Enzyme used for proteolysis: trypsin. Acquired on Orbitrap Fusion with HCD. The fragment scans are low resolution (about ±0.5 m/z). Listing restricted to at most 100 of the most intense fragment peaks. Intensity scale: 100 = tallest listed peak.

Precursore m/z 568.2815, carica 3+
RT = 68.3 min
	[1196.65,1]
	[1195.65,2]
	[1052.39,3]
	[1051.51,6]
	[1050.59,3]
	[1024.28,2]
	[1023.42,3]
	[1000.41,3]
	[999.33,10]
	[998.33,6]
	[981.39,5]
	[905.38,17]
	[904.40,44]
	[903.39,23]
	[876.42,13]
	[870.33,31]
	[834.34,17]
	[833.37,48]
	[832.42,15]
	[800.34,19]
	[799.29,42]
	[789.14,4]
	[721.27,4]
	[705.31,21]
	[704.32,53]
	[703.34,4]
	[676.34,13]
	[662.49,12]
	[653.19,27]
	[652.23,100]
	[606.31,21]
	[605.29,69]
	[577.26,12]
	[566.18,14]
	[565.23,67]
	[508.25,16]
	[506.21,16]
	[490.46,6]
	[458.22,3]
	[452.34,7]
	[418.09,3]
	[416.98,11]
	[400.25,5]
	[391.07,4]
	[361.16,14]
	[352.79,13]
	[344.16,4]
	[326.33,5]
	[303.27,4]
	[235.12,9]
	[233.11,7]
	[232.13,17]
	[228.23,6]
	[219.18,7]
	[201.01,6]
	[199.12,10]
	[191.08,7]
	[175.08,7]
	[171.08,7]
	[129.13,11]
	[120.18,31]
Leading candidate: RWYVVQ[Deamidated]AFSGFEGR
Assignment confidence: 90%
Other contenders: none found
Calculated monoisotopic mass: 1701.8263 Da; Precursor error: -2.2 ppm; Backbone bonds with an ion: 11 of 13; Observed mass: 1701.823 Da
Fragment annotation:
immonium F	120.18
a1	129.13
y1	175.08
y2	232.13
b4(2+)	303.27
b5(2+)	352.79
y3	361.16
y7(2+)	400.25
b3	506.21
y4	508.25
y5	565.23
y5 isotope	566.18
a4	577.26
b4	605.29
b4 isotope	606.31
y6	652.23
y6 isotope	653.19
a5	676.34
b5	704.32
b5 isotope	705.31
y7	799.29
y7 isotope	800.34
b6	833.37
b6 isotope	834.34
y8	870.33
b7	904.40
b7 isotope	905.38
y9-18	981.39
y9	999.33
y9 isotope	1000.41
b8	1051.51
b8 isotope	1052.39
b10	1195.65
b10 isotope	1196.65